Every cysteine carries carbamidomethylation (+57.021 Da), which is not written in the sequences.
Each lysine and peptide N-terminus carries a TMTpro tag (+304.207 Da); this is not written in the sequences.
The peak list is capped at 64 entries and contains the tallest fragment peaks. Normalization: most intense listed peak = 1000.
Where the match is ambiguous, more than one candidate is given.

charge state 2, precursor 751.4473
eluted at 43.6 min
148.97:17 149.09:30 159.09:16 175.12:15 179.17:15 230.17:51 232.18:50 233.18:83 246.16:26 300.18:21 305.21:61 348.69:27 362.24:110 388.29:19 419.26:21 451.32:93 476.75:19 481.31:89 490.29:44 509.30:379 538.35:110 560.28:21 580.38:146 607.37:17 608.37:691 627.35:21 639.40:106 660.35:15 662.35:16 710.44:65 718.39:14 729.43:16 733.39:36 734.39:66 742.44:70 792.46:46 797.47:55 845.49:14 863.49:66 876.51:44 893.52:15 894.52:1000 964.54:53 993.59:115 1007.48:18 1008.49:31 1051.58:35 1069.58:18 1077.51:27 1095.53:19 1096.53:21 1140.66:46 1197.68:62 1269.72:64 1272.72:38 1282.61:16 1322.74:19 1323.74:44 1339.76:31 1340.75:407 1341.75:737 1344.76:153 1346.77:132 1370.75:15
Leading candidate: GFVPSATSK
Chance of being right: 99%
Could also be: nothing close
Modified residues: only the fixed ones
Chemical formula: C56[13C]14H114N12[15N]4O19
Explained intensity: 57%
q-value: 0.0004
From protein: Valine--tRNA ligase (Vars1, Q9Z1Q9)
Location: 966-974
Protein's organism: Mus musculus
Observed mass: 1500.880 Da
Stretches of unproven order: none
Fragment matches:
148.97:17 [?] 149.09:30 [?] 159.09:16 [?] 175.12:15 [?] 179.17:15 [?] 230.17:51 [?] 232.18:50 [?] 233.18:83 [?] 246.16:26 [?] 300.18:21 [?] 305.21:61 [cleaved tag] 348.69:27 [?] 362.24:110 [b1] 388.29:19 [?] 419.26:21 [?] 451.32:93 [y1] 476.75:19 [?] 481.31:89 [a2] 490.29:44 [?] 509.30:379 [b2] 538.35:110 [y2] 560.28:21 [?] 580.38:146 [a3] 607.37:17 [?] 608.37:691 [b3] 627.35:21 [?] 639.40:106 [y3] 660.35:15 [?] 662.35:16 [?] 710.44:65 [y4] 718.39:14 [?] 729.43:16 [?] 733.39:36 [?] 734.39:66 [?] 742.44:70 [prec-H2O^2] 792.46:46 [b5] 797.47:55 [y5] 845.49:14 [b6-H2O] 863.49:66 [b6] 876.51:44 [y6-H2O] 893.52:15 [?] 894.52:1000 [y6] 964.54:53 [b7] 993.59:115 [y7] 1007.48:18 [?] 1008.49:31 [?] 1051.58:35 [b8] 1069.58:18 [?] 1077.51:27 [?] 1095.53:19 [?] 1096.53:21 [?] 1140.66:46 [y8] 1197.68:62 [?] 1269.72:64 [?] 1272.72:38 [?] 1282.61:16 [?] 1322.74:19 [?] 1323.74:44 [?] 1339.76:31 [?] 1340.75:407 [?] 1341.75:737 [?] 1344.76:153 [?] 1346.77:132 [?] 1370.75:15 [?]

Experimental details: Sample origin: Mus musculus. Sample conditions: extract: streptavidin-enriched biotinylated proteins; fraction: fraction 9. Digestion enzyme: trypsin. Fragmentation method: HCD.